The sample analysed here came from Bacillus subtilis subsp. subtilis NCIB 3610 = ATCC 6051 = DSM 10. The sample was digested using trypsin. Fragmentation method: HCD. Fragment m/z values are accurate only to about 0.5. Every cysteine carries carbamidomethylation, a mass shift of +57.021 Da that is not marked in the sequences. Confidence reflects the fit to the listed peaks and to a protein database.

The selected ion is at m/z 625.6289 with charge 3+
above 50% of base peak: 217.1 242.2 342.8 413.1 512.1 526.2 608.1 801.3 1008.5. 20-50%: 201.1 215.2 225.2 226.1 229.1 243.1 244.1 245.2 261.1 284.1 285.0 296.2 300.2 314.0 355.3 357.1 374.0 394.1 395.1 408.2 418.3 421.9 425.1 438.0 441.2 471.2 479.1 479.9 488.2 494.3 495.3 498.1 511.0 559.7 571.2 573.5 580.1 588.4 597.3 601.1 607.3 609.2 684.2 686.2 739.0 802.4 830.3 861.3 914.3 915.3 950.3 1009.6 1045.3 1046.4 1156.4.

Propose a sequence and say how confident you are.
1. MIENLTQMLDDYFNK 99%

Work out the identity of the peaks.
[(217.1, "a(2)"), (261.1, "y(2)"), (374.0, "b(3)"), (408.2, "y(3)"), (488.2, "b(4)"), (571.2, "y(4)"), (601.1, "b(5)"), (684.2, "b(6)-H2O"), (686.2, "y(5)"), (801.3, "y(6)"), (802.4, "y(6) isotope"), (830.3, "b(7)"), (914.3, "y(7)"), (915.3, "y(7) isotope"), (1045.3, "y(8)"), (1046.4, "y(8) isotope")]